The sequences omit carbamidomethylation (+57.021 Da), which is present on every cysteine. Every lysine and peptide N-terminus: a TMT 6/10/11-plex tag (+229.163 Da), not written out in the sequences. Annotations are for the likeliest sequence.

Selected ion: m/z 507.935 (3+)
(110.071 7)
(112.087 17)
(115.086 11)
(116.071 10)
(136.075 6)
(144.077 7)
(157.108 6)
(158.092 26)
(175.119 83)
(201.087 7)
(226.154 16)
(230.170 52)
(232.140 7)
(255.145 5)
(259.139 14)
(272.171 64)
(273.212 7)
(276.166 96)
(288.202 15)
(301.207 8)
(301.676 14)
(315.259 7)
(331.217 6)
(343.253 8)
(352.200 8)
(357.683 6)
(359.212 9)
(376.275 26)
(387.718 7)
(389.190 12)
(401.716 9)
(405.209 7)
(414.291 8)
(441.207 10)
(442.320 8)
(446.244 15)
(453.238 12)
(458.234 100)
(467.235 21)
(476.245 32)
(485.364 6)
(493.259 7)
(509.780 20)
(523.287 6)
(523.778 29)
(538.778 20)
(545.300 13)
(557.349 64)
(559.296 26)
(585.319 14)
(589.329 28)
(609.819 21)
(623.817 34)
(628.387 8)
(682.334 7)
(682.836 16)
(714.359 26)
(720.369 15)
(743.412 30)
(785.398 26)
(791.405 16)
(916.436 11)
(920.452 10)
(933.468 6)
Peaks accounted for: 175.12 -> y1 | 276.17 -> y2 | 405.21 -> y3 | 476.25 -> y4 | 589.33 -> y5 | 720.37 -> y6 | 791.41 -> y7 | 920.45 -> y8 | 538.78 -> y9++ | 331.22 -> b1 | 446.24 -> b2 | 301.68 -> b3++ | 401.72 -> b5++ | 933.47 -> b6 | 467.24 -> b6++ | 523.78 -> b7++ | 559.30 -> b8++ | 623.82 -> b9++ | 157.11 -> y1-H2O | 158.09 -> y1-NH3 | 259.14 -> y2-NH3 | 458.23 -> y4-H2O | 585.32 -> b3-NH3 | 714.36 -> b4-NH3 | 357.68 -> b4-NH3++ | 785.40 -> b5-NH3 | 916.44 -> b6-NH3 | 201.09 -> EA internal | 112.09 -> R-NH3 immonium | 230.17 -> intact tag
Sequences that fit:
1. TDREAMLAETR | confident, 99%
Elemental formula: C59[13C]4H109N18[15N]O22S; Monoisotopic mass: 1520.7820 Da; Bond coverage: 10 of 10; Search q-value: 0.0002; Source protein: Uncharacterized protein (CHLRE_02g145850v5, A8J0X0); Protein positions: 207-217; Protein's organism: Chlamydomonas reinhardtii; Order taken from the database: none

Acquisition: Source organism: Chlamydomonas reinhardtii. The sample: method: TMT 6-plex, Q Exactive Plus. enzyme=trypsin. Tandem mass spectra were obtained by HCD.